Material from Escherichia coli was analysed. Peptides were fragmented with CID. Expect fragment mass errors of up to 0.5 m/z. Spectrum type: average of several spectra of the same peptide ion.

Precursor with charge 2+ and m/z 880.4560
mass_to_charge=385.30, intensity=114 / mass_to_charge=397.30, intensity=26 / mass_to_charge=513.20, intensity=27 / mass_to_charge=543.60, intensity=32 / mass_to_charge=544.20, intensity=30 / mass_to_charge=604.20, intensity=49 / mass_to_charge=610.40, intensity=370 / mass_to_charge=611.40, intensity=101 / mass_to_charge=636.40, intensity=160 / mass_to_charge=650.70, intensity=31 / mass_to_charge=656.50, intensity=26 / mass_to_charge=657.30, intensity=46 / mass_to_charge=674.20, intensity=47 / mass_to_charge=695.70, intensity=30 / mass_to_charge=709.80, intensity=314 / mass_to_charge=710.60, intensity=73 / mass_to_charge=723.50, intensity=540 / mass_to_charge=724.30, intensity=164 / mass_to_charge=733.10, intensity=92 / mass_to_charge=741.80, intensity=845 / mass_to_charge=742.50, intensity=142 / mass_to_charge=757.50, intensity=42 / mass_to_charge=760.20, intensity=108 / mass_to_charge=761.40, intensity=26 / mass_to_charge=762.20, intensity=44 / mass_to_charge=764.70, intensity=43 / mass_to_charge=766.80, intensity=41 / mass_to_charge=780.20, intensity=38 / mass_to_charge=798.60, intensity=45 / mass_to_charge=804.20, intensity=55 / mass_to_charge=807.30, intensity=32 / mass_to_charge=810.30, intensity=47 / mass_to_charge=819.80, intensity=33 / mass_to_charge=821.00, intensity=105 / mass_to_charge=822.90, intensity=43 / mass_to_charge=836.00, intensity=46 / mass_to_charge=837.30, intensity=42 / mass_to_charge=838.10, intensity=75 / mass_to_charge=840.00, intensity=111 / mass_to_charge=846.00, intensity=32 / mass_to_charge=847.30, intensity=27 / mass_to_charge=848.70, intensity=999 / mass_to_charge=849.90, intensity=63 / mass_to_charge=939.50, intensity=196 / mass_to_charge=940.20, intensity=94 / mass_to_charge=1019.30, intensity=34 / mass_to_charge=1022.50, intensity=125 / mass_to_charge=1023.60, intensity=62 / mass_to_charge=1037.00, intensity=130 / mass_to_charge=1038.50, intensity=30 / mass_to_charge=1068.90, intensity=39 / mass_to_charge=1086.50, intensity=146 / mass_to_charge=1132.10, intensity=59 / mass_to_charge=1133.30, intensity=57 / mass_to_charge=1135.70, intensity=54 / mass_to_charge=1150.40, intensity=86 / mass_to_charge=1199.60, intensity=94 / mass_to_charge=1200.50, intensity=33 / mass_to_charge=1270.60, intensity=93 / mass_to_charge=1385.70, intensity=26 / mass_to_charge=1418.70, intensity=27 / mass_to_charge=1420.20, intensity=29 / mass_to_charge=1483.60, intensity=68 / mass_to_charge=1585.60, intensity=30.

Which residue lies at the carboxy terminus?
The residue is arginine (R).

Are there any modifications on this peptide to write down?
Yes, the peptide has oxidation on M7.

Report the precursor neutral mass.
A neutral mass of 1758.897 Da follows from (m/z − 1.00728) × 2.

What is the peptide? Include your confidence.
- YNPDALM[+15.9949]TDLPKPLR | very strong, 99%

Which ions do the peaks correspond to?
y3 385.30, y4 513.20, b5-NH3 544.20, y5 610.40, y5 iso1 611.40, b6-NH3 657.30, b6 674.20, y6 723.50, y13-H2O++ 733.10, y13++ 741.80, b7-NH3 804.20, y8 939.50, b9-H2O 1019.30, y9 1086.50, b10 1150.40, y10 1199.60, y10 iso1 1200.50, y11 1270.60, y12 1385.70, b14 1585.60

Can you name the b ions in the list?
b6, b10 and b14.